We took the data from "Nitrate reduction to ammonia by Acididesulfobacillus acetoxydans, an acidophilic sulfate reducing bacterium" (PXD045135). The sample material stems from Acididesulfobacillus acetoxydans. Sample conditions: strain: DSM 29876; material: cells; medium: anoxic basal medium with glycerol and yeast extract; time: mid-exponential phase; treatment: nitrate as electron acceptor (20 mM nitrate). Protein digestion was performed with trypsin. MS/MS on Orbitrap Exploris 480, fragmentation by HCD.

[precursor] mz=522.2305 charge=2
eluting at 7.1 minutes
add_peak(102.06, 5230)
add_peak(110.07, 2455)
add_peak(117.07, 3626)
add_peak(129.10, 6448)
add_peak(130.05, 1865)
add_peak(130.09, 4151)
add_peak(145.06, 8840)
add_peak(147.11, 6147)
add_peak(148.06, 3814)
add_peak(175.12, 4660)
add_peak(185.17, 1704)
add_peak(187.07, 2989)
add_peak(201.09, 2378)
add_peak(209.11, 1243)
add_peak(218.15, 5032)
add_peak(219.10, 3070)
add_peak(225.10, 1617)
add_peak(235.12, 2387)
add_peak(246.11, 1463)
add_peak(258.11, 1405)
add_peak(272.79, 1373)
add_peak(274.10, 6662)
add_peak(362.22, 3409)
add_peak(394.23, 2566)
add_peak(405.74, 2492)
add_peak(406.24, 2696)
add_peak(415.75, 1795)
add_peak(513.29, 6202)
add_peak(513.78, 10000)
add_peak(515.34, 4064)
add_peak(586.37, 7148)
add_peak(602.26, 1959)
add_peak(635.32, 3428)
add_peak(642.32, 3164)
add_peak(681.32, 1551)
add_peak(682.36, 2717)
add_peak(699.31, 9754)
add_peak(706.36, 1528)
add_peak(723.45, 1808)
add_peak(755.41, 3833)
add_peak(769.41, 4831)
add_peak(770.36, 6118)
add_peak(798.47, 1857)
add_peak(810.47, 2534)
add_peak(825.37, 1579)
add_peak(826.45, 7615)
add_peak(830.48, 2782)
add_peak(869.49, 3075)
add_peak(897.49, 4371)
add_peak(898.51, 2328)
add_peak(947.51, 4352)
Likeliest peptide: SGEAPHVM(ox)AE (prob. 99%)
Modified residues: oxidation on M8
Formula: C42H66N12O17S
Precursor error: +7.2 ppm
Intensity explained: 35%
Cleavages seen: 6 of 9
Neutral mass: 1042.446 Da
Stretches of unproven order: S1-G2, H6-M8
Assigned peaks: 148.06 (y1) | 219.10 (y2) | 602.26 (y5) | 699.31 (y6) | 770.36 (y7) | 145.06 (b2) | 274.10 (b3) | 825.37 (b8) | 130.05 (y1-H2O) | 201.09 (y2-H2O) | 635.32 (y6-CH4SO) | 681.32 (y6-H2O) | 706.36 (y7-CH4SO) | 117.07 (a2) | 246.11 (a3) | 258.11 (int GEA) | 102.06 (Imm-E) | 110.07 (Imm-H)